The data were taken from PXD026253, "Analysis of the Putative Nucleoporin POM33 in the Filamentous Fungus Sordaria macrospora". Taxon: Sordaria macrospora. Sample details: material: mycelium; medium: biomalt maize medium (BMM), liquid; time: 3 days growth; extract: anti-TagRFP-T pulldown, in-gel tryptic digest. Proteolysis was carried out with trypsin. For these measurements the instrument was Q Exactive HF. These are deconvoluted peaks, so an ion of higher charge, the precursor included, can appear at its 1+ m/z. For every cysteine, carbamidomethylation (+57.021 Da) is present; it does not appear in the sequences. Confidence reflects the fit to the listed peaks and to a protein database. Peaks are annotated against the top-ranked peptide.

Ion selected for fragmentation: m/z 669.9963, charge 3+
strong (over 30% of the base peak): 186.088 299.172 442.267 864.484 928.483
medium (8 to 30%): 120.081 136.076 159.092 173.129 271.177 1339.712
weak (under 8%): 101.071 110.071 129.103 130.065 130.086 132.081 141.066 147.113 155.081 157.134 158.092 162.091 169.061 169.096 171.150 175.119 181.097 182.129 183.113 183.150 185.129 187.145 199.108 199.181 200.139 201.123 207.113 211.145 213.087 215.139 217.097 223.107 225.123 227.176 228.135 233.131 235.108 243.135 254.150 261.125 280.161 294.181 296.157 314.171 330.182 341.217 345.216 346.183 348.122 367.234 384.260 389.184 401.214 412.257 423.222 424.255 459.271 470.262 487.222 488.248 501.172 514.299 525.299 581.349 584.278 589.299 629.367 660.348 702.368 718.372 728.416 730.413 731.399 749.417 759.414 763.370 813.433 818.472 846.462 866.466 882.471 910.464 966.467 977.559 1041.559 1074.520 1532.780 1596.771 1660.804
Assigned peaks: 120.081 (Imm-F) | 207.113 (a2) | 110.071 (Imm-H) | 175.119 (y1) | 1660.804 (y15) | 330.182 (b3-H2O) | 401.214 (b4-H2O) | 235.108 (b2) | 217.097 (b2-H2O) | 1596.771 (y15-CH4SO) | 158.092 (y1-NH3) | 730.413 (y7) | 629.367 (y6) | 346.183 (y3) | 459.271 (y4)
Peptide call: FSLAM(ox)EAIDHM(ox)TGLLGNR
Conf.: 0.90
PTMs: oxidation on M5 and oxidation on M11; Matched intensity: 10%; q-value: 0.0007; Residues whose order the peaks leave open: F1-S2, A4-M11, G13-L14, G16-N17